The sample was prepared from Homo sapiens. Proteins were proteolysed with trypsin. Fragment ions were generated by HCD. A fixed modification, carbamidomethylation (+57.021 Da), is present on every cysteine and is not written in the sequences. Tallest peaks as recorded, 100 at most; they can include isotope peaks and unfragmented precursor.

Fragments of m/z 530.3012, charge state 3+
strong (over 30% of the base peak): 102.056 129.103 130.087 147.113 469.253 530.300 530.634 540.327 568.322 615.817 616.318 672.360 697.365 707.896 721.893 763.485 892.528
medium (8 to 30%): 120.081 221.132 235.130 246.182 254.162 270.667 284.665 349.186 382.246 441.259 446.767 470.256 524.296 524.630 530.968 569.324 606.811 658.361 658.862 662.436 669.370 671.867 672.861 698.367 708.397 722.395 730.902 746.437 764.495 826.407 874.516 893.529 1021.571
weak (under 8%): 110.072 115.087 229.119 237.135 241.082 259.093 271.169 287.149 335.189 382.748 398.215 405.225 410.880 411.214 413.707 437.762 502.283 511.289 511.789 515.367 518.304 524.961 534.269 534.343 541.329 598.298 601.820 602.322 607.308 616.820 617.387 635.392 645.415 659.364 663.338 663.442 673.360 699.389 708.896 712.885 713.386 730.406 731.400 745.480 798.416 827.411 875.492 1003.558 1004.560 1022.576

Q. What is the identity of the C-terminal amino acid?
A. K = lysine.

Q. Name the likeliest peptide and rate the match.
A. PRSGAVEETFRIVK
Reliability: 99%

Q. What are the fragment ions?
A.
b(5)	469.25
parent(3+)	530.30
b(11)(2+)	615.82
parent(3+) iso1	530.63
b(6)	568.32
y(1)-NH3	130.09
y(1)	147.11
b(11)(2+) iso1	616.32
imm. E	102.06
b(7)	697.37
y(6)	763.49
b(13)(2+)	721.89
b(12)(2+)	672.36
a(6)	540.33
y(1)-H2O	129.10
y(7)	892.53
b(13)(2+) iso1	722.40
y(5)	662.44
b(12)(2+) iso1	672.86
a(5)	441.26
b(5) iso1	470.26
y(8)	1021.57
parent-NH3(3+)	524.63
y(6)(2+)	382.25
b(6) iso1	569.32
b(8)	826.41
b(7)(2+)	349.19
parent-H2O(3+)	524.30
imm. F	120.08
y(6) iso1	764.50
y(7) iso1	893.53
b(2)	254.16
parent(3+) iso2	530.97
b(7) iso1	698.37
y(2)	246.18
y(7)(2+)	446.77
a(7)	669.37
y(7)-H2O	874.52
b(6)(2+)	284.67
b(11)-H2O(2+)	606.81
b(5)(2+)	235.13
y(4)	515.37
a(6) iso1	541.33
y(8)-H2O	1003.56
y(7)-H2O(2+)	437.76
b(11)-H2O(2+) iso1	607.31
b(4)	398.22
internal EE-H2O	241.08
y(8)(2+)	511.29
b(8)(2+)	413.71
internal TFR	405.23
y(6)(2+) iso1	382.75
internal EE	259.09
b(11)(2+) iso2	616.82
y(8) iso1	1022.58
y(8)-H2O(2+)	502.28
b(2)-NH3	237.14
y(5) iso1	663.44
b(8) iso1	827.41
internal ETFR	534.27
a(8)	798.42
parent-NH3(3+) iso1	524.96
b(13)-NH3(2+)	713.39
b(13)-H2O(2+)	712.89
y(8)-H2O iso1	1004.56
internal VE	229.12
b(12)(2+) iso2	673.36
y(8)(2+) iso1	511.79
y(5)-NH3	645.42
y(6)-H2O	745.48